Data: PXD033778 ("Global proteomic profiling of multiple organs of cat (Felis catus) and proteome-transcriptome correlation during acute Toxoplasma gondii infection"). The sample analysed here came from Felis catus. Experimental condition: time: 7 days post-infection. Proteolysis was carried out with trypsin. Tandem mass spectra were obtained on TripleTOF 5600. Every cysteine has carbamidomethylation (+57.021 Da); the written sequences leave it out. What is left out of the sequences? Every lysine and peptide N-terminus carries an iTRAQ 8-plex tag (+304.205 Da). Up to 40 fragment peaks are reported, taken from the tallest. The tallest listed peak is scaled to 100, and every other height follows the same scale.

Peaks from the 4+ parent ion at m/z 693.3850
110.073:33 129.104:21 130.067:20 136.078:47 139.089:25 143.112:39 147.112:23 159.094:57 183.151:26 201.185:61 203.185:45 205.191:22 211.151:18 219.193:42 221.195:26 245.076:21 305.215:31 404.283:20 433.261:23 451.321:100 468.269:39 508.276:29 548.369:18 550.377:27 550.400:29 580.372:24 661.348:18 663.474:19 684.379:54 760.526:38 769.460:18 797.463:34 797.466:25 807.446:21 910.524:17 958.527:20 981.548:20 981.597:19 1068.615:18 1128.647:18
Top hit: QHNILASVGEDEEGINPLVK
Conf.: 0.90
Could also be: none close
Chemical formula: C107[13C]14H200N32[15N]2O39; Monoisotopic mass: 2769.5122 Da; Mass error: -0.5 ppm; Protein: Vacuolar protein sorting-associated protein 11 homolog (VPS11, A0ABI7ZQN3); Organism: Felis catus; Precursor neutral mass: 2769.511 Da; Order taken from the database: Q1-N3, L5-A6, V8-N16, L18-V19
Identified fragments:
m/z 451.321: y1
m/z 684.379: b3
m/z 760.526: y4
m/z 797.463: b4
m/z 110.073: immonium H
m/z 305.215: whole tag
m/z 663.474: y3
m/z 981.597: b6
m/z 1068.615: b7